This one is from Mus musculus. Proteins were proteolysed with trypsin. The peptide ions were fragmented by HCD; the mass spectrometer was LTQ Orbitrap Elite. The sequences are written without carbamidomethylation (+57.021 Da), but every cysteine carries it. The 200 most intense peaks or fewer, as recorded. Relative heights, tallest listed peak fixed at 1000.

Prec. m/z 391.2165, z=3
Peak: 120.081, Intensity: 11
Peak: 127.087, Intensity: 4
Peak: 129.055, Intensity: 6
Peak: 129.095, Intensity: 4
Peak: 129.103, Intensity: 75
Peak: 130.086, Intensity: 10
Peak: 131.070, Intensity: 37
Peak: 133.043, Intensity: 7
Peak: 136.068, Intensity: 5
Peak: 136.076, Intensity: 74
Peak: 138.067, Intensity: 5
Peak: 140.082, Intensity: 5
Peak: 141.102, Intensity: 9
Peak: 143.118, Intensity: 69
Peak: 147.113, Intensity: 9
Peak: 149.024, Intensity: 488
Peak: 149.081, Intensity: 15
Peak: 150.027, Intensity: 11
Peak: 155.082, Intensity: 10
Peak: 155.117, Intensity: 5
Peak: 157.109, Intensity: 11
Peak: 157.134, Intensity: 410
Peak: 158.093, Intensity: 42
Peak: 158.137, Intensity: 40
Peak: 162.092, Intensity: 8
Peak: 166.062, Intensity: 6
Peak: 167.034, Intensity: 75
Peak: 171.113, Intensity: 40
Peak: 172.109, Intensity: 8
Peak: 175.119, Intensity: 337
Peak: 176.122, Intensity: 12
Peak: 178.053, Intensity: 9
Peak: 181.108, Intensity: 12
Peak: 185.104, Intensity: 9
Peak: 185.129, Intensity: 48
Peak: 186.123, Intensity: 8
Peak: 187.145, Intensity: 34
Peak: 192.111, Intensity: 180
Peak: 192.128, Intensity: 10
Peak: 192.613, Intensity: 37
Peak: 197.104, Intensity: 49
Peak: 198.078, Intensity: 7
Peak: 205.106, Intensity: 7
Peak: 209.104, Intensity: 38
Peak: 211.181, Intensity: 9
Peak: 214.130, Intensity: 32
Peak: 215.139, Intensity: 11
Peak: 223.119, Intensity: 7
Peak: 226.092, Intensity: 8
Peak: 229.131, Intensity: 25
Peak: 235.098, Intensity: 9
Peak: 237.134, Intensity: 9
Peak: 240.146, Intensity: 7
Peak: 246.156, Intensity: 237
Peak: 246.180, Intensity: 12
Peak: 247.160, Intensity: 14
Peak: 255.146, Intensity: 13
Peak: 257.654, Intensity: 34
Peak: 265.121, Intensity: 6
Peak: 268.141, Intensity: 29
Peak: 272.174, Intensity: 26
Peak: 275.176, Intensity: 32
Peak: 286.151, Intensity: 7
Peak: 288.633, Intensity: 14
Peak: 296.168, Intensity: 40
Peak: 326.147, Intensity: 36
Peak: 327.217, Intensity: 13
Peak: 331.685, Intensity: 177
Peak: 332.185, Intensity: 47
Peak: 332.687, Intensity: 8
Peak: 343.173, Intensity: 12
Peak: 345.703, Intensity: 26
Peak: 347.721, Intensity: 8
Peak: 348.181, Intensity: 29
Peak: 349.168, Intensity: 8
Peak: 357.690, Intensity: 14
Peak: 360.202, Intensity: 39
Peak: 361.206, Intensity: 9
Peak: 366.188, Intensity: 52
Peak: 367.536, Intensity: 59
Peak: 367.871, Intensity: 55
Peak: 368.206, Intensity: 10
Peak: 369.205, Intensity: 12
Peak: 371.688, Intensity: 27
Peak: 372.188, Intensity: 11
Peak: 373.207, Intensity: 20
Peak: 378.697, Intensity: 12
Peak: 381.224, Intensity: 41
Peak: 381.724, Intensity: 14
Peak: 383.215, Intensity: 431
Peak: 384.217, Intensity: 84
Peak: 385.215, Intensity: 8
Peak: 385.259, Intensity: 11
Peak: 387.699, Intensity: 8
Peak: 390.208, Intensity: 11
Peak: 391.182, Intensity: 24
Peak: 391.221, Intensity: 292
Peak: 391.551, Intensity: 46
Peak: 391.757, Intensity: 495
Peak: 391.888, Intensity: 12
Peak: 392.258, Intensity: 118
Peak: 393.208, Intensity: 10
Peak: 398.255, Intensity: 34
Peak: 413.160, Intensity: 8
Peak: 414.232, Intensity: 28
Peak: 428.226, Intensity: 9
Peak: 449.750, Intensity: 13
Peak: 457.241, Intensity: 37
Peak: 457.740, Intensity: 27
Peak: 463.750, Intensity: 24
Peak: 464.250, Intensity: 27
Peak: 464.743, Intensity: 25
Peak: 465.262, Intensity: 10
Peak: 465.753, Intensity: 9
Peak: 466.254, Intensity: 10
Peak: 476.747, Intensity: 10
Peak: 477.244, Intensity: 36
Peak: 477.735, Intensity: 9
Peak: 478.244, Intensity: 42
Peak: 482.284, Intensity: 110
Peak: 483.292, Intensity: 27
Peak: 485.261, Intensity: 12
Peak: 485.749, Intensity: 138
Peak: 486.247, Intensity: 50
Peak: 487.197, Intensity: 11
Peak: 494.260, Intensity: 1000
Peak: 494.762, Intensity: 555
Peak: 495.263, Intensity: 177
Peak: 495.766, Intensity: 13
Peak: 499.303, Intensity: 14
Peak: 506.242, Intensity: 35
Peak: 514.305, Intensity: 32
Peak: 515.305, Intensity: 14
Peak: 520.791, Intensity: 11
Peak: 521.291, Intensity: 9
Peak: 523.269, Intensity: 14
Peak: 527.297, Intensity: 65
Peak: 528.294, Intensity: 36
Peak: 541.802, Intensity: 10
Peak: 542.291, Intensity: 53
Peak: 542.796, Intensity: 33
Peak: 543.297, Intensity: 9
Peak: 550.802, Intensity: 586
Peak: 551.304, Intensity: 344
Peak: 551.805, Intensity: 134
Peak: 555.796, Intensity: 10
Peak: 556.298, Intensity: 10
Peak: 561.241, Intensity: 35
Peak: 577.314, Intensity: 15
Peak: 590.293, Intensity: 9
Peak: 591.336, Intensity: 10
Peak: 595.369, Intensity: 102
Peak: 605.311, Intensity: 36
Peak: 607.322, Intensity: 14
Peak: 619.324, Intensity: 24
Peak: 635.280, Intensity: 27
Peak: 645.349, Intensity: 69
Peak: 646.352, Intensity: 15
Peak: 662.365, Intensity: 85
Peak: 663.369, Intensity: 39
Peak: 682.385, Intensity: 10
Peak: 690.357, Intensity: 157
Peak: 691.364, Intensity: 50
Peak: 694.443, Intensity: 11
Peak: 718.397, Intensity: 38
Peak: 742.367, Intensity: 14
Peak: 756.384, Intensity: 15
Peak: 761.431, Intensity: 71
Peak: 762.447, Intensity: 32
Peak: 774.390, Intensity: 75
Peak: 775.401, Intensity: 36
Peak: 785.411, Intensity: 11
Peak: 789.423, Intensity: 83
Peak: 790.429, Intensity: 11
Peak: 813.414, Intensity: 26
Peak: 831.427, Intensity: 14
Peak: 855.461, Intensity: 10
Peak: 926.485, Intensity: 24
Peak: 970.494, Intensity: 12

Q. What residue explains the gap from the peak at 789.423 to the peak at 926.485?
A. The two peaks differ by 137.062; this matches histidine (H), residue mass 137.059.

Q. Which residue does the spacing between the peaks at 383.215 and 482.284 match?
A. The gap amounts to 99.069; the matching residue is valine (V) at residue mass 99.068.

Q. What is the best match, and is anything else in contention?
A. ALGREYVHAR (prob. 99%)

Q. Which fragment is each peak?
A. {"136.076": "imm(Y)", "143.118": "internal LG-CO", "157.109": "y1-H2O", "157.134": "a2", "158.093": "y1-NH3", "158.137": "a2 isotope", "171.113": "internal LG", "175.119": "y1", "176.122": "y1 isotope", "181.108": "internal HA-CO", "185.129": "b2", "192.111": "y3++", "192.613": "y3++ isotope", "209.104": "internal HA", "214.130": "internal GR", "229.131": "y2-NH3", "237.134": "internal VH", "246.156": "y2", "247.160": "y2 isotope", "255.146": "b5-H2O++", "268.141": "internal RE-H2O", "286.151": "internal RE", "327.217": "internal LGR", "343.173": "internal GRE", "366.188": "y3-NH3", "367.536": "y9+++", "367.871": "y9+++ isotope", "368.206": "y9+++ 2nd isotope", "378.697": "y6-H2O++", "381.224": "b4-NH3", "383.215": "y3", "384.217": "y3 isotope", "385.215": "parent-H2O+++", "387.699": "y6++", "398.255": "b4", "457.241": "y7-NH3++", "457.740": "y7-NH3++ isotope", "463.750": "b8++", "464.250": "b8++ isotope", "465.262": "y4-NH3", "465.753": "y7++", "466.254": "y7++ isotope", "482.284": "y4", "483.292": "y4 isotope", "485.749": "y8-NH3++", "486.247": "y8-NH3++ isotope", "494.260": "y8++", "494.762": "y8++ isotope", "495.263": "y8++ 2nd isotope", "495.766": "y8++ 3rd isotope", "499.303": "a5", "527.297": "b5", "541.802": "y9-H2O++", "542.291": "y9-NH3++", "542.796": "y9-NH3++ isotope", "543.297": "y9-NH3++ 2nd isotope", "550.802": "y9++", "551.304": "y9++ isotope", "551.805": "y9++ 2nd isotope", "645.349": "y5", "646.352": "y5 isotope", "662.365": "a6", "663.369": "a6 isotope", "690.357": "b6", "691.364": "b6 isotope", "756.384": "y6-H2O", "761.431": "a7", "774.390": "y6", "789.423": "b7", "790.429": "b7 isotope", "926.485": "b8", "970.494": "y8-NH3"}